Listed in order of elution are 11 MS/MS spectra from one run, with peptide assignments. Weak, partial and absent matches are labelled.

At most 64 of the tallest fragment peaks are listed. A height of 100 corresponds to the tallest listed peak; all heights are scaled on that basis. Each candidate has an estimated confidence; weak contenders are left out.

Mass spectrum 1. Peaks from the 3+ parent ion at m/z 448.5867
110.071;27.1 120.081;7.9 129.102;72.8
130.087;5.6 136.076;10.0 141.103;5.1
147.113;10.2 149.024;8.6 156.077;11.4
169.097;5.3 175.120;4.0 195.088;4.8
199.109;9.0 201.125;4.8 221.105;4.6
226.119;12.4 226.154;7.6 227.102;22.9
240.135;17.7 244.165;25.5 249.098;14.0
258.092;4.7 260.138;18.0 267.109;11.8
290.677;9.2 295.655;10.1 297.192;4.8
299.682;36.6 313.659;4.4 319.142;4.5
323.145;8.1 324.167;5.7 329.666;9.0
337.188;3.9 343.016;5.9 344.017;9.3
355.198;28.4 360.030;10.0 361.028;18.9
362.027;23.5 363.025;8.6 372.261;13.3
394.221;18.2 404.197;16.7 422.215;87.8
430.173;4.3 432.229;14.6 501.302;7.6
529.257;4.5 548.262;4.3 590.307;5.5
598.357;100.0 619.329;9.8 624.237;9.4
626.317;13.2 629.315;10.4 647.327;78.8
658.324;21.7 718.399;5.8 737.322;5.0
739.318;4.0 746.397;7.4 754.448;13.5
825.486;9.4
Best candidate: HGAGVPAGVPEKPK (very strong, 99%)
Theoretical neutral mass: 1342.7357 Da
Peak labels: 110.07 is H immonium, 129.10 is y1-H2O, 130.09 is y1-NH3, 141.10 is internal PA-CO, 147.11 is y1, 169.10 is internal PA, 195.09 is b2, 199.11 is internal PE-CO, 226.12 is internal PAG, 226.15 is y2-H2O, 227.10 is internal PE, 244.17 is y2, 260.14 is b6++, 290.68 is y5-H2O++, 295.66 is b7++, 299.68 is y5++, 323.15 is b4, 324.17 is b8++, 337.19 is internal PEK-H2O, 355.20 is internal PEK, 372.26 is y3, 394.22 is a5, 422.22 is b5, 501.30 is y4, 590.31 is b7, 598.36 is y5, 619.33 is a8, 629.32 is b8-H2O, 647.33 is b8, 718.40 is a9, 746.40 is b9, 754.45 is y7, 825.49 is y8

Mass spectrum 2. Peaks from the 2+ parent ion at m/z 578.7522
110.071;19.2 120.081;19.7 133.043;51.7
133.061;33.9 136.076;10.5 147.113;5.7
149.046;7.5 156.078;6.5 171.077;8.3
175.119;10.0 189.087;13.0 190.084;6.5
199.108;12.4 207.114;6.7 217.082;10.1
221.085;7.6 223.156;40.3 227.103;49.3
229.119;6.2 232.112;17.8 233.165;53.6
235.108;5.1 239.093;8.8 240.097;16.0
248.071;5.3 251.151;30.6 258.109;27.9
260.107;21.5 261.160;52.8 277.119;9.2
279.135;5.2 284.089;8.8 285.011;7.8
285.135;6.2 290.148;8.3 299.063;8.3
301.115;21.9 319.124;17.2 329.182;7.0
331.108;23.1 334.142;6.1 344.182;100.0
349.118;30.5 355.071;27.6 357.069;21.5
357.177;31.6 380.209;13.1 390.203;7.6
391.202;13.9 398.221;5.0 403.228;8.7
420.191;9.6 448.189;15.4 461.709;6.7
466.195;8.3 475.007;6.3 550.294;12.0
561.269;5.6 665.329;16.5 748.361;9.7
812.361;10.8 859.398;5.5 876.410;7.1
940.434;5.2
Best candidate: TDQM(ox)DFIDR (strong, 90%)
Theoretical neutral mass: 1155.4866 Da
Peak labels: 120.08 is F immonium, 175.12 is y1, 189.09 is a2, 217.08 is b2, 290.15 is y2, 403.23 is y3, 461.71 is y7-H2O++, 550.29 is y4, 665.33 is y5, 748.36 is y6-CH4SO, 812.36 is y6, 940.43 is y7

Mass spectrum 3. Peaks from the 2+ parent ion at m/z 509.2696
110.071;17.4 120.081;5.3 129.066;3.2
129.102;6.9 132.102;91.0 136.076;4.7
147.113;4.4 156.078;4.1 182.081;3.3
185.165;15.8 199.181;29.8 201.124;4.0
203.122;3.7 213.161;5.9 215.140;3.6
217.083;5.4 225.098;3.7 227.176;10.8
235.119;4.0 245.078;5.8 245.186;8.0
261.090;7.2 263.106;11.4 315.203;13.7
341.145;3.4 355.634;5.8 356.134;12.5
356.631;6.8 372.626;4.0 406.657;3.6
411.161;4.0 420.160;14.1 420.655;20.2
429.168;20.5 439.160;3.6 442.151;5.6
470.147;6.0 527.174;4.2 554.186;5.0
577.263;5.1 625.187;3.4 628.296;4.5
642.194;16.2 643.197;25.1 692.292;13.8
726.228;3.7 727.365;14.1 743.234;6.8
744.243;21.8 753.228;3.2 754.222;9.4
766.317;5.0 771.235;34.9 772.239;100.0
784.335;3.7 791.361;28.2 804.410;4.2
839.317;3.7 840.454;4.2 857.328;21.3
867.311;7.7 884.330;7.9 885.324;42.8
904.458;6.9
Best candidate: LLVDM(ox)DPAK (strong, 90%)
Theoretical neutral mass: 1016.5212 Da
Peak labels: 129.10 is y1-H2O, 147.11 is y1, 199.18 is a2, 201.12 is y2-NH3, 227.18 is b2, 315.20 is y3, 577.26 is y5, 628.30 is y6-CH4SO, 692.29 is y6, 727.37 is y7-CH4SO, 791.36 is y7

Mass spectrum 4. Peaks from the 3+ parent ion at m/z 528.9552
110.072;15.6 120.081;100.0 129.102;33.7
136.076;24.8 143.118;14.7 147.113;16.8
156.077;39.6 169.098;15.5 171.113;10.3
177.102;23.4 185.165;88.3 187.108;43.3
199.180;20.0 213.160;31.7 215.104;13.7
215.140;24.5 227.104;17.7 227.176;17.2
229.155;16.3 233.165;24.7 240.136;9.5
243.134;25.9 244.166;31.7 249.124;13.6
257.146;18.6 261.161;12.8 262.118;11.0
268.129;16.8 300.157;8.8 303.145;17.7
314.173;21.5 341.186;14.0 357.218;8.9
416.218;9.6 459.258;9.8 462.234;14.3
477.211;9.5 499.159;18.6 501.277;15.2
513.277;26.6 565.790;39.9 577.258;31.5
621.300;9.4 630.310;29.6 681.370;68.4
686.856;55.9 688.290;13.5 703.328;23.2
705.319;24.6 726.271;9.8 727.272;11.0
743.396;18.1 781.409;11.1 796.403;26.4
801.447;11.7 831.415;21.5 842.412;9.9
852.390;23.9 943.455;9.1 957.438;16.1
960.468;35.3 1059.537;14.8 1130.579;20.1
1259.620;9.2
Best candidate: VLLEAVEKDETNPK (very strong, 99%)
Theoretical neutral mass: 1583.8407 Da
Peak labels: 129.10 is y1-H2O, 147.11 is y1, 185.17 is a2, 213.16 is b2, 244.17 is y2, 300.16 is internal EAV, 314.17 is internal LEA, 341.19 is y3-NH3, 416.22 is y7++, 459.26 is y4, 565.79 is y10++, 621.30 is y11-H2O++, 630.31 is y11++, 686.86 is y12++, 703.33 is y6, 743.40 is y13++, 831.42 is y7, 960.47 is y8, 1059.54 is y9, 1130.58 is y10, 1259.62 is y11

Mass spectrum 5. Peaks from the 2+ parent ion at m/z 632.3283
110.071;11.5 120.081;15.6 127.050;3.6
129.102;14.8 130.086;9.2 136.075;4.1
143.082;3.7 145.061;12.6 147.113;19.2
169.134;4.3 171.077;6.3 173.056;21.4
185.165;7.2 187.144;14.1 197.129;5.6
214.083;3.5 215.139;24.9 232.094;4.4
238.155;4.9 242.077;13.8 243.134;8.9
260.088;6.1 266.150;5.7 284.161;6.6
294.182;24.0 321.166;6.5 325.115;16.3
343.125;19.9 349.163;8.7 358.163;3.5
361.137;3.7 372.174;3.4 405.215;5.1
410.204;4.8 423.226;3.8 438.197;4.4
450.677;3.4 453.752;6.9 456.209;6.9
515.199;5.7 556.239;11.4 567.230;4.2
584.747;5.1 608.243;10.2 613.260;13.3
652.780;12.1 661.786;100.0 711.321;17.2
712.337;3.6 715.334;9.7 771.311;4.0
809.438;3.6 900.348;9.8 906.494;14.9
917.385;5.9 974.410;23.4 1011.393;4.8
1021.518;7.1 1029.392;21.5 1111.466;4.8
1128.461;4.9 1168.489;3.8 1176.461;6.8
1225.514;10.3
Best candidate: LEDPEGTVLYK (strong, 90%)
Theoretical neutral mass: 1262.6394 Da
Peak labels: 129.10 is y1-H2O, 130.09 is y1-NH3, 136.08 is Y immonium, 147.11 is y1, 215.14 is a2, 243.13 is b2, 358.16 is b3, 453.75 is y8++, 809.44 is y7, 906.49 is y8, 1021.52 is y9

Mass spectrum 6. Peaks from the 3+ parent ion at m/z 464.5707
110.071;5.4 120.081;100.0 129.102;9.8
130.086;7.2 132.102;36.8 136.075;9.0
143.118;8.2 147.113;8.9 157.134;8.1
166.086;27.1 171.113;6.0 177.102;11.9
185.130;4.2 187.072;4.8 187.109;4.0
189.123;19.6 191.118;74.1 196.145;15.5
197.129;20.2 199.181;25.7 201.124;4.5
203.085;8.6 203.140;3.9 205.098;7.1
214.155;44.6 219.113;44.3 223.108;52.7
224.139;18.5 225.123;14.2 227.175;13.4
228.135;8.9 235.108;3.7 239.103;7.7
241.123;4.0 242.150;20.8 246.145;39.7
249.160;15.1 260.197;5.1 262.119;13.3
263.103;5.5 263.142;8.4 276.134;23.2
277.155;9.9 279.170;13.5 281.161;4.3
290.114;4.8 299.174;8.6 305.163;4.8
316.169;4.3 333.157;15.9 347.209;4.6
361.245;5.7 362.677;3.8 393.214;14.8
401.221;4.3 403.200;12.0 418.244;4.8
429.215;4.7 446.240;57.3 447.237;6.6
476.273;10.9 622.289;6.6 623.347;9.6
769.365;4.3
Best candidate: LQHENFFDTLK (very strong, 99%)
Theoretical neutral mass: 1390.6881 Da
Peak labels: 110.07 is H immonium, 120.08 is F immonium, 129.10 is y1-H2O, 130.09 is y1-NH3, 147.11 is y1, 214.16 is a2, 224.14 is b2-H2O, 225.12 is b2-NH3, 242.15 is b2, 260.20 is y2, 361.25 is y3, 476.27 is y4, 622.29 is b5, 623.35 is y5, 769.37 is b6

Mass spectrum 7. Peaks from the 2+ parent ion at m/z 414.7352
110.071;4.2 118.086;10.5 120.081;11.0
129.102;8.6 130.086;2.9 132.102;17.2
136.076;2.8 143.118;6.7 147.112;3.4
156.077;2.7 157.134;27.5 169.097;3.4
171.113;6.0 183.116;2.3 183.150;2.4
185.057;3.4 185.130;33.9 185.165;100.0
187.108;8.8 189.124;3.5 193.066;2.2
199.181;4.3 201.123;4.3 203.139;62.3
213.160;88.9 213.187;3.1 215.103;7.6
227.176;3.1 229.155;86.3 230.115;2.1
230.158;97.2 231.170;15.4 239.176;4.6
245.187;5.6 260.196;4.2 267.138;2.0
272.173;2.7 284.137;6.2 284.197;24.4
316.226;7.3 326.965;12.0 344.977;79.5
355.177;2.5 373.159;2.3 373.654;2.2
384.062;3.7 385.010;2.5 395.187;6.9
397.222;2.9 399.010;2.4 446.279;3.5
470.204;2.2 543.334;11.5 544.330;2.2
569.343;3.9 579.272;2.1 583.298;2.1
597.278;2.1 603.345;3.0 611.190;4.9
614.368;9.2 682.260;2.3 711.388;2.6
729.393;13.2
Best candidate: VDAPWLK (weak, 60%); else VDAPWIK (very weak, 30%)
I/L variants: identical fragment masses.
Peak labels for the first candidate: 129.10 is y1-H2O, 130.09 is y1-NH3, 147.11 is y1, 187.11 is a2, 215.10 is b2, 260.20 is y2, 272.17 is y4++, 446.28 is y3, 543.33 is y4, 614.37 is y5, 711.39 is y6-H2O, 729.39 is y6

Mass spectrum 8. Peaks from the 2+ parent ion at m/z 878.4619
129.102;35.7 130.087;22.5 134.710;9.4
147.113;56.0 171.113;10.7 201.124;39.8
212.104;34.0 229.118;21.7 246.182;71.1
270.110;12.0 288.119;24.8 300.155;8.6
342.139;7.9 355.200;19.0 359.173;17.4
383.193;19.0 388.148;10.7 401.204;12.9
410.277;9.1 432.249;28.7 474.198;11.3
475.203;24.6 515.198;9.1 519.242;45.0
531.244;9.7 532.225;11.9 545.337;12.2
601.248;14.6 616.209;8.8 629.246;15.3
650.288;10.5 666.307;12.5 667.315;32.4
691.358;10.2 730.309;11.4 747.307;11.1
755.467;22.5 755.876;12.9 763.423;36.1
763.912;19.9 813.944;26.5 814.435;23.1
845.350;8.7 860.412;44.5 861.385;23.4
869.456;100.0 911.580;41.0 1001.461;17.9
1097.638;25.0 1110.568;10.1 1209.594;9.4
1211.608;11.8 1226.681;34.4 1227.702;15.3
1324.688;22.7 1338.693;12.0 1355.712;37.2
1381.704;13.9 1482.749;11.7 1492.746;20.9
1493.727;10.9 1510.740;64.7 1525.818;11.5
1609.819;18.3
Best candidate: ETGLEEADRPLLGEVK (very strong, 99%)
Theoretical neutral mass: 1754.9050 Da
Peak labels: 129.10 is y1-H2O, 130.09 is y1-NH3, 147.11 is y1, 171.11 is internal GL, 201.12 is internal EV-CO, 229.12 is internal EV, 246.18 is y2, 270.11 is b3-H2O, 288.12 is b3, 300.16 is internal GLE, 383.19 is b4-H2O, 401.20 is b4, 432.25 is y4, 545.34 is y5, 691.36 is b13++, 755.47 is y7, 755.88 is b14++, 763.42 is y14++, 813.94 is y15++, 845.35 is b8, 869.46 is p-H2O++, 911.58 is y8, 1001.46 is b9, 1097.64 is y10, 1211.61 is b11, 1226.68 is y11, 1324.69 is b12, 1338.69 is y12-NH3, 1355.71 is y12, 1381.70 is b13, 1482.75 is a14, 1492.75 is b14-H2O, 1493.73 is b14-NH3, 1510.74 is b14, 1525.82 is y14, 1609.82 is b15

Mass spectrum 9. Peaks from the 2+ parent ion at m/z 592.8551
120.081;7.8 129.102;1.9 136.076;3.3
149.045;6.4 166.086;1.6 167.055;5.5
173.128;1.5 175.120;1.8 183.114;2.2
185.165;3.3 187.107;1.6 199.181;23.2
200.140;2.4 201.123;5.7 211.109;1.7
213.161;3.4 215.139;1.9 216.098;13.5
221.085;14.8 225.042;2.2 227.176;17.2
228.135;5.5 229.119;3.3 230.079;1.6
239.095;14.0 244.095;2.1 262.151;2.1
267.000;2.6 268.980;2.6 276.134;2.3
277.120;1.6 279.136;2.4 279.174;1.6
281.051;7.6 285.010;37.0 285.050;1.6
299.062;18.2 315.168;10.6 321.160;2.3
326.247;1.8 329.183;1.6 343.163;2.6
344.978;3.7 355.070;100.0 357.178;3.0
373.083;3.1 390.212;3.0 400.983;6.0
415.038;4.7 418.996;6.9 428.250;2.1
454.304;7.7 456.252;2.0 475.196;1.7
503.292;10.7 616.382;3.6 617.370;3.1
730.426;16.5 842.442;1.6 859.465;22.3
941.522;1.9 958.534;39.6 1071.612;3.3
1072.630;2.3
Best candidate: IIVENIIQSR (very strong, 99%)
Theoretical neutral mass: 1183.6925 Da
Peak labels: 175.12 is y1, 199.18 is a2, 227.18 is b2, 262.15 is y2, 326.25 is b3, 329.18 is internal IQS, 343.16 is internal VEN, 357.18 is internal ENI, 390.21 is y3, 503.29 is y4, 616.38 is y5, 730.43 is y6, 842.44 is y7-NH3, 859.47 is y7, 941.52 is y8-NH3, 958.53 is y8, 1071.61 is y9

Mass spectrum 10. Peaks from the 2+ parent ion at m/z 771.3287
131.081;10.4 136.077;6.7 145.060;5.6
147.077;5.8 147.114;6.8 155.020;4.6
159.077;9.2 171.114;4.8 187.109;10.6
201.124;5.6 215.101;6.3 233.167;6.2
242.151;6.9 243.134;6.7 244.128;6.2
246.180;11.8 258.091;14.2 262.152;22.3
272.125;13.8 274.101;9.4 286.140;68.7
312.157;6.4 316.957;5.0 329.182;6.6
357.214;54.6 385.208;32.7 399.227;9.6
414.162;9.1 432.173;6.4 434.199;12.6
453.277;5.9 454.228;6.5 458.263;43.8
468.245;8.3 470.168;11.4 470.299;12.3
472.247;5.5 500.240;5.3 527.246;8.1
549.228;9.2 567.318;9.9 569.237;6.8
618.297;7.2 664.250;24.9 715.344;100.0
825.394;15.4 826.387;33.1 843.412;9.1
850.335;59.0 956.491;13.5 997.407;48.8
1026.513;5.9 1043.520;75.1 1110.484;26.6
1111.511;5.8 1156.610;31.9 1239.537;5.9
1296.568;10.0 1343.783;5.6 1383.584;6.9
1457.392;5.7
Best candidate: SASGELFWDDGDSR (very strong, 99%)
Theoretical neutral mass: 1540.6430 Da
Peak labels: 131.08 is a2, 159.08 is b2, 262.15 is y2, 414.16 is b5-H2O, 432.17 is b5, 434.20 is y4, 527.25 is b6-H2O, 549.23 is y5, 664.25 is y6, 850.34 is y7, 997.41 is y8, 1110.48 is y9, 1239.54 is y10, 1296.57 is y11, 1383.58 is y12
Probable co-eluting peptide: LGDVISIQPC(cam)PDVK [z=2] - 147.11 is y1, 171.11 is b2, 246.18 is y2, 286.14 is b3, 385.21 is b4, 458.26 is y4, 618.30 is y5, 715.34 is y6, 956.49 is y8, 1043.52 is y9, 1156.61 is y10

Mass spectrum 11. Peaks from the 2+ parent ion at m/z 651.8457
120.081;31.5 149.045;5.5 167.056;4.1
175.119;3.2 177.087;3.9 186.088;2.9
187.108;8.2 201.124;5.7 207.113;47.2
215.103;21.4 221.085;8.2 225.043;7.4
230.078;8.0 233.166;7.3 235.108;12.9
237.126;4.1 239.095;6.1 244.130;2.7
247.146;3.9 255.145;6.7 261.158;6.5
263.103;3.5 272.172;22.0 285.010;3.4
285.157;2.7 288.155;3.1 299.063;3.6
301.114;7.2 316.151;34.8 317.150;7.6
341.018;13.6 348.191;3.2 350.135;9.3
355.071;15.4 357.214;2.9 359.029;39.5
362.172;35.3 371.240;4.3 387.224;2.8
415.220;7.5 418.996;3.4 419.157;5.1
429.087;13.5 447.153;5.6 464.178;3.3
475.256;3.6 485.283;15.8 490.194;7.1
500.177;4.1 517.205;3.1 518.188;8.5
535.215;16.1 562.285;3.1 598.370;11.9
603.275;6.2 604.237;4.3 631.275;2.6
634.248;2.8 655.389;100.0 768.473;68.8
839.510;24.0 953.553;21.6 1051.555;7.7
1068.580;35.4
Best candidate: SFDNALGINVPR (very strong, 99%)
Theoretical neutral mass: 1301.6728 Da
Peak labels: 120.08 is F immonium, 175.12 is y1, 186.09 is internal NA, 207.11 is a2, 230.08 is internal DN, 235.11 is b2, 255.15 is y2-NH3, 263.10 is internal FD, 272.17 is y2, 285.16 is internal GIN, 301.11 is internal DNA, 350.14 is b3, 371.24 is y3, 447.15 is b4-NH3, 464.18 is b4, 485.28 is y4, 517.21 is b5-H2O, 518.19 is b5-NH3, 535.22 is b5, 598.37 is y5, 631.28 is b6-NH3, 655.39 is y6, 768.47 is y7, 839.51 is y8, 953.55 is y9, 1051.56 is y10-NH3, 1068.58 is y10

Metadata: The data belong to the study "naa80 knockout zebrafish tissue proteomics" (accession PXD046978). The sample was taken from Danio rerio. Experimental condition: material: gut; genotype: wild type. The proteins were cleaved with trypsin. The peptide ions were fragmented by HCD; the mass spectrometer was Orbitrap Exploris 480.